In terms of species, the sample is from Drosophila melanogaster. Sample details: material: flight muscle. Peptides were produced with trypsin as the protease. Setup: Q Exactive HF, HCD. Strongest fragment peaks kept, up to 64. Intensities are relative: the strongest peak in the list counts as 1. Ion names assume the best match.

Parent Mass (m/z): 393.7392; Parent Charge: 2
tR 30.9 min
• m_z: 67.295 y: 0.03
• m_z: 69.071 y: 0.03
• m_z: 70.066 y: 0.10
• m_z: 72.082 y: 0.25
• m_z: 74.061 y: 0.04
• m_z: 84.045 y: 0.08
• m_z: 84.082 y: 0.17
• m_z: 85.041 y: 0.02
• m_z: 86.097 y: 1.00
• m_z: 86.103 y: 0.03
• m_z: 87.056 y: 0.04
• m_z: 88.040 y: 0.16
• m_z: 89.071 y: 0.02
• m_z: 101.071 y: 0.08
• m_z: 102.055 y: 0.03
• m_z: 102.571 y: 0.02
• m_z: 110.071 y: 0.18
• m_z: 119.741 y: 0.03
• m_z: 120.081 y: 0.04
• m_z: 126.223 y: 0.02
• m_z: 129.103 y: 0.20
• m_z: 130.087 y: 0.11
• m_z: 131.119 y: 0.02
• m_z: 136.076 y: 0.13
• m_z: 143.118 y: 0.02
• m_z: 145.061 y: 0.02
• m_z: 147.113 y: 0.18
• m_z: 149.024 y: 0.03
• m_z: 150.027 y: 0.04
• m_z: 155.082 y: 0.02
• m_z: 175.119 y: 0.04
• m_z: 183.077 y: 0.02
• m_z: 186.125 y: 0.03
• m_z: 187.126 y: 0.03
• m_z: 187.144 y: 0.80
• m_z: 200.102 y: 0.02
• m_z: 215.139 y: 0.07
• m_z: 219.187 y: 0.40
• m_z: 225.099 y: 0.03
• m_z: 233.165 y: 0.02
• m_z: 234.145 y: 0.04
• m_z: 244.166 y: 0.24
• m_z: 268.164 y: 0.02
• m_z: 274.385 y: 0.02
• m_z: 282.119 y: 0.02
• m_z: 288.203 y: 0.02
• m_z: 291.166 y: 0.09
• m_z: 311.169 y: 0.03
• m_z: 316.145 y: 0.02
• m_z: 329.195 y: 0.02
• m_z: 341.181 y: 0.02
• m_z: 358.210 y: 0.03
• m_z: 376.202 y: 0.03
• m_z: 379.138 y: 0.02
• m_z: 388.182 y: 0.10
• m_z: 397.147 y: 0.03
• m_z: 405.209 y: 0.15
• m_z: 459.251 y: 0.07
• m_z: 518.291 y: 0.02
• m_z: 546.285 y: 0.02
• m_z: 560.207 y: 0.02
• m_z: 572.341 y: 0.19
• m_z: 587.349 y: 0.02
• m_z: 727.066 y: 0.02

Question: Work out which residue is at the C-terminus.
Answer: That is lysine (K).

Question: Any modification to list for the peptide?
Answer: No, none to report.

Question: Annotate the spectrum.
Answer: 70.07: P immonium; 74.06: a1; 84.08: K-NH3 immonium; 86.10: L/I immonium; 87.06: N immonium; 129.10: y1-H2O; 130.09: y1-NH3; 147.11: y1; 187.14: a2; 215.14: b2; 244.17: y2; 341.18: y3-NH3; 358.21: y3; 572.34: y5

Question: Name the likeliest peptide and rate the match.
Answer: TIITNPK 0.99
Likely also present: DGSHYVINGSK (3+), giving 234.15: y2; 291.17: y3; 397.15: b4; 405.21: y4; 518.29: y5; 560.21: b5